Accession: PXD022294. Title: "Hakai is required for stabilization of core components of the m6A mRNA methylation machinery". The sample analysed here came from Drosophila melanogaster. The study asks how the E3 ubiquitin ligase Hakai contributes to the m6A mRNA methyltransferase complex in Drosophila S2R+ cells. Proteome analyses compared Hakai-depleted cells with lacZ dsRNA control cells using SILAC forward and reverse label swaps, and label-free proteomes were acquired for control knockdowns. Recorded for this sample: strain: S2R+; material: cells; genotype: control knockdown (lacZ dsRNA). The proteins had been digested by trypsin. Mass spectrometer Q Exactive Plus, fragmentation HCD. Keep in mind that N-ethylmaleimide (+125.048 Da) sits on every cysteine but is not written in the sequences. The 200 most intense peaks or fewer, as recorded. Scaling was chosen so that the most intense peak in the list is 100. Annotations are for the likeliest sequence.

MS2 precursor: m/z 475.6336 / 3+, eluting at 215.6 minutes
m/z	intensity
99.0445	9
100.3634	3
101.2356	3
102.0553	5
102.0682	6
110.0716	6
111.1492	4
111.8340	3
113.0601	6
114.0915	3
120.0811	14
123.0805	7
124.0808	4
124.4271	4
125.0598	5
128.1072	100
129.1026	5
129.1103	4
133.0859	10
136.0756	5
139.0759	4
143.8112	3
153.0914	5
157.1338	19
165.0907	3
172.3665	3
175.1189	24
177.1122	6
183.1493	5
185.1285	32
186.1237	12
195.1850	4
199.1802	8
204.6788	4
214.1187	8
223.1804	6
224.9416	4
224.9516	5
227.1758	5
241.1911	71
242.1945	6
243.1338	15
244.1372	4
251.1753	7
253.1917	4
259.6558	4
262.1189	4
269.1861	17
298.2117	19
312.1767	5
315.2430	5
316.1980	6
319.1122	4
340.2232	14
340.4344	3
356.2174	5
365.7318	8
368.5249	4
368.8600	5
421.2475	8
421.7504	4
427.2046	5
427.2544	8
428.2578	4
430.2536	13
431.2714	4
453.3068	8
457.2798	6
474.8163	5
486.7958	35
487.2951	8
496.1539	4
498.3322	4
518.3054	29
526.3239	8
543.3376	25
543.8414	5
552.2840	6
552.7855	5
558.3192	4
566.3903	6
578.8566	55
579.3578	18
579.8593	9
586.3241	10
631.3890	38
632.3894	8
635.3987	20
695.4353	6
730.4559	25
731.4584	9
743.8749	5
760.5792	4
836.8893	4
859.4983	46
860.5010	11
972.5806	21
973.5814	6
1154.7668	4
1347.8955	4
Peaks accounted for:
175.1189,y1 +R
431.2714,y3 +QK
518.3054,y4 +S
259.6558,y4 2+
631.3890,y5 +L
316.1980,y5 2+
730.4559,y6 +V
365.7318,y6 2+
859.4983,y7 +E
430.2536,y7 2+
972.5806,y8 +I
486.7958,y8 2+
543.3376,y9 2+ +L
578.8566,y10 2+ +A
635.3987,y11 2+ +I
269.1861,b2 +(+42.01)-LI
340.2232,b3 +A
453.3068,b4 +L
566.3903,b5 +I
695.4353,b6 +E
421.2475,y7-H2O 2+
251.1753,b2-H2O
128.1072,a1
241.1911,a2
157.1338,internal IA-CO
185.1285,internal IA
199.1802,internal LI-CO
227.1758,internal LI
243.1338,internal IE
298.2117,internal IAL
356.2174,internal LIE
427.2544,internal ALIE
457.2798,internal LSQK
102.0553,Imm-E
129.1103,a1 isotope
242.1945,a2 isotope
244.1372,internal IE isotope
421.7504,y7-H2O 2+ isotope
428.2578,internal ALIE isotope
487.2951,y8 2+ isotope
543.8414,y9 2+ isotope
579.3578,y10 2+ isotope
579.8593,y10 2+ 2nd isotope
632.3894,y5 isotope
731.4584,y6 isotope
860.5010,y7 isotope
973.5814,y8 isotope
Top hit: (+42.01)-LIALIEVLSQKR
Match probability: 0.80